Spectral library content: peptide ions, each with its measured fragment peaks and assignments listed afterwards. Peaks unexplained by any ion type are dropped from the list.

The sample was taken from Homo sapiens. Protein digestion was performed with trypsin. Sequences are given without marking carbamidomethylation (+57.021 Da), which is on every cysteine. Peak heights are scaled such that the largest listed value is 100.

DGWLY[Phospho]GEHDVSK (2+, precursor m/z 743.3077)
333.213	13	y3
359.133	84	b3
448.242	22	y4
472.214	26	b4
507.697	11	y8++
555.229	11	y9-H2O++
564.241	53	y9++
567.296	11	y5-H2O
585.297	41	y5
648.779	23	y10-NH3++
657.284	17	y10++
697.252	10	b5-H2O
715.245	20	b5
734.305	29	precursor-H2O++
734.790	12	precursor-NH3++
771.364	81	y7
1014.393	100	y8
1127.475	55	y9
1252.455	16	b10
Confidence in the match: very high, 99%